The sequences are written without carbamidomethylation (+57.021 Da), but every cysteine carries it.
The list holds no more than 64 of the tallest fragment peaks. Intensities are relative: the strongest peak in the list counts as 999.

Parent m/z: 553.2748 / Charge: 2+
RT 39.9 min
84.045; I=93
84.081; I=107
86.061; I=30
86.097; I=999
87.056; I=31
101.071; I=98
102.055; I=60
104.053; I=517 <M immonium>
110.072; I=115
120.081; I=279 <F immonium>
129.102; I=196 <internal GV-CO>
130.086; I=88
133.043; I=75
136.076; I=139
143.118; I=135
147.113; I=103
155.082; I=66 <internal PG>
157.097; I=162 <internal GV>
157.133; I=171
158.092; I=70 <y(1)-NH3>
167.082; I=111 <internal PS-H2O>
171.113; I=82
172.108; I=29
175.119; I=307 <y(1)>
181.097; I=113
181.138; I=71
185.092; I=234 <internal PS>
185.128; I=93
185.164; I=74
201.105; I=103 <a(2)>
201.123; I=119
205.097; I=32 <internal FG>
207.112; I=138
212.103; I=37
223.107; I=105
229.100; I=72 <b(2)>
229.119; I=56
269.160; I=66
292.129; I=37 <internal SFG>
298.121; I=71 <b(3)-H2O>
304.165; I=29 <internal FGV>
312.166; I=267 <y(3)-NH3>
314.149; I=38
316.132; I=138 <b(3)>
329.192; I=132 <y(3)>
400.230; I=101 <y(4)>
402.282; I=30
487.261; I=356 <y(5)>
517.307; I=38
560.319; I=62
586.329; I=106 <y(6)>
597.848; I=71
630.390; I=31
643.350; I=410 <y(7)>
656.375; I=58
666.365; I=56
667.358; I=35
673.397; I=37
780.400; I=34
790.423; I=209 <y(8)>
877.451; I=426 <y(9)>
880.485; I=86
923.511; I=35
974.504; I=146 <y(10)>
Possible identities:
- MPSFGVSAPGR (secure)
Modified residues: none | Elemental formula: C48H76N14O14S | Theoretical neutral mass: 1104.5386 Da | Precursor error: -3.2 ppm | Backbone bonds with an ion: 9 of 10 | Protein: Protein AHNAK2 (AHNAK2, Q8IVF2) | Neutral mass: 1104.535 Da | Residues whose order the peaks leave open: P9-G10

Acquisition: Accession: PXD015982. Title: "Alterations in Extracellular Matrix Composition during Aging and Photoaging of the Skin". Sample source (organism): Homo sapiens. Recorded for this sample: material: skin, hip. The digestion used trypsin. Note that the instrument was LTQ Orbitrap Velos.